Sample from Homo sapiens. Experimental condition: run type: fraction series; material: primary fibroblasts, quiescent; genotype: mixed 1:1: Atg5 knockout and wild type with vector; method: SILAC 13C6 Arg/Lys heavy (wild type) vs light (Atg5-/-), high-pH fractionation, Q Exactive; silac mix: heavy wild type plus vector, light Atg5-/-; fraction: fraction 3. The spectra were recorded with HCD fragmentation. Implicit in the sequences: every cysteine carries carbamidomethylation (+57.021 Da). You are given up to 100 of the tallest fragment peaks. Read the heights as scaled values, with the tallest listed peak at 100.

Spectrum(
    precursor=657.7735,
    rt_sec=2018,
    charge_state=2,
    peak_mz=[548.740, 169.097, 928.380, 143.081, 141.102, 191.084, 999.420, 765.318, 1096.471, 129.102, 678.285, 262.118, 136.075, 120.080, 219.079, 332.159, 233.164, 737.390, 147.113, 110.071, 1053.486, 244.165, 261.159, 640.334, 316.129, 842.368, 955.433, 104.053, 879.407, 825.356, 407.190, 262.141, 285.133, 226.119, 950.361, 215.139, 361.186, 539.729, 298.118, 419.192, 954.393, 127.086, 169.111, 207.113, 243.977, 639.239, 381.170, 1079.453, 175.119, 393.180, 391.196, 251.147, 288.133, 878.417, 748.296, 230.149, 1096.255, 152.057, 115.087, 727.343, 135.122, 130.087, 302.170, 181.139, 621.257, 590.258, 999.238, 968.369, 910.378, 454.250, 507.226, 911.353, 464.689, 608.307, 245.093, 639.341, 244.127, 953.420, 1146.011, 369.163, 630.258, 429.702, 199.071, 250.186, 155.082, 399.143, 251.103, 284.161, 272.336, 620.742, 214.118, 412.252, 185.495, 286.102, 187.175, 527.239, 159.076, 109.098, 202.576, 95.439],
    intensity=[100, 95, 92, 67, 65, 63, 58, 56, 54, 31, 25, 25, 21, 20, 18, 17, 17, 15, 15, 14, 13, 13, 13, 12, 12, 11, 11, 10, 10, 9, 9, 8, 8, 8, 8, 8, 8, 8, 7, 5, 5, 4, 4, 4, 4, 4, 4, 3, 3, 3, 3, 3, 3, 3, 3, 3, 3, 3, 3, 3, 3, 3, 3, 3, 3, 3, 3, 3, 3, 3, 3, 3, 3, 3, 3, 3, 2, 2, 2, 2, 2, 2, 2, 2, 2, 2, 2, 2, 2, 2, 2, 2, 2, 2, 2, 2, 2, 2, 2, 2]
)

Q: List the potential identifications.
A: SMPAYSGNNMDK
How sure: firm, 99%

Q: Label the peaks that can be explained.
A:
  147.113 y1
  262.141 y2
  393.180 y3
  507.226 y4
  678.285 y6
  765.318 y7
  928.380 y8
  464.689 y8^2+
  999.420 y9
  1096.471 y10
  548.740 y10^2+
  219.079 b2
  316.129 b3
  129.102 y1-H2O
  130.087 y1-NH3
  244.127 y2-H2O
  748.296 y7-NH3
  910.378 y8-H2O
  911.353 y8-NH3
  1079.453 y10-NH3
  539.729 y10-H2O^2+
  298.118 b3-H2O
  369.163 b4-H2O
  191.084 a2
  288.133 a3
  141.102 int. PA-CO
  169.097 int. PA
  251.103 int. YS
  332.159 int. PAY
  419.192 int. PAYS
  590.258 int. PAYSGN
  104.053 imm M
  136.075 imm Y

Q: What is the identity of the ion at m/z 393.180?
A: That's y3 at m/z 393.180, in other words the last 3 residues (MDK), charge 1+.